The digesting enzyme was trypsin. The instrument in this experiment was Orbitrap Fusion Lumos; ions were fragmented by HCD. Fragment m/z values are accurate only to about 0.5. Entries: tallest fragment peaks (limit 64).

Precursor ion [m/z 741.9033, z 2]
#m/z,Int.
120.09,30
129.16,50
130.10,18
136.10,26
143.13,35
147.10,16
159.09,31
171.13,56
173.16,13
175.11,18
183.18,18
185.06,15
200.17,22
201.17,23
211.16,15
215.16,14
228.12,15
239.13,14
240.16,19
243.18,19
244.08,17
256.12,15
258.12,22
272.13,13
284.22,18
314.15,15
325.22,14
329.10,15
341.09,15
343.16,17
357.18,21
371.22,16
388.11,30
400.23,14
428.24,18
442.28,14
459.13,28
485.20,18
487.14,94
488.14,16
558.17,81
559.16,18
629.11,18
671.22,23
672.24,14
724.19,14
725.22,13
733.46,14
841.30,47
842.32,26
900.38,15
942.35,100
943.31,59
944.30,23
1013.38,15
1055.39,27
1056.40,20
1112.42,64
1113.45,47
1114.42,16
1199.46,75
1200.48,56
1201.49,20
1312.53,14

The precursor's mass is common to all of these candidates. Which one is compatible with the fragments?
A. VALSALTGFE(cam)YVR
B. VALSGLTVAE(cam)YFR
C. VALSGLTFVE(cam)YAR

Choice B (VALSGLTVAE(cam)YFR). b and y ions matched in the spectrum: 8 for A, 13 for B and 11 for C.

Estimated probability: 90%
Fragment ions:
175.11  y1
485.20  y3
671.22  y4
841.30  y6
942.35  y7
1055.39  y8
1112.42  y9
1199.46  y10
1312.53  y11
171.13  b2
284.22  b3
371.22  b4
428.24  b5
724.19  y5-H2O
143.13  a2
256.12  a3
343.16  a4
400.23  a5
120.09  immonium F
136.10  immonium Y
842.32  y6 isotope
943.31  y7 isotope
1056.40  y8 isotope
1113.45  y9 isotope
1200.48  y10 isotope